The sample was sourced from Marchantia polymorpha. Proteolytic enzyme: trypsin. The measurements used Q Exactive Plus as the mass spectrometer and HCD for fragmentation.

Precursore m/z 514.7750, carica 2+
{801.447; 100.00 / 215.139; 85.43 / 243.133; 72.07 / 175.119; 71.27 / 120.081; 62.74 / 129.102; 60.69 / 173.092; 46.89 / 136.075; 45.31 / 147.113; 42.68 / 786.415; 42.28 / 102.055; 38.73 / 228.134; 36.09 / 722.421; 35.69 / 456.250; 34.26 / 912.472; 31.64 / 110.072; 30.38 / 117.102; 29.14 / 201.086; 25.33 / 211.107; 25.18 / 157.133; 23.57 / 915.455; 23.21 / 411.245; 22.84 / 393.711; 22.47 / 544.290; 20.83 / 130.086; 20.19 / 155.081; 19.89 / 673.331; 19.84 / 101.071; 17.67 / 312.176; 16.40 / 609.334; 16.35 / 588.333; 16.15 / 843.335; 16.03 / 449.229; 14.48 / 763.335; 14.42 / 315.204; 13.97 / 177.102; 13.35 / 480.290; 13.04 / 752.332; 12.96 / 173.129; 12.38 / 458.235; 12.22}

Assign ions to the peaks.
147.113 [y1] | 544.290 [y4] | 673.331 [y5] | 786.415 [y6] | 393.711 [y6²⁺] | 915.455 [y7] | 458.235 [y7²⁺] | 243.133 [b2] | 129.102 [y1-H2O] | 130.086 [y1-NH3] | 480.290 [y4-CH4SO] | 609.334 [y5-CH4SO] | 722.421 [y6-CH4SO] | 449.229 [y7-H2O²⁺] | 215.139 [a2] | 102.055 [immonium E] | 110.072 [immonium H]

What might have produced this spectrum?
LELEHLM[+15.9949]K (prob. 0.99)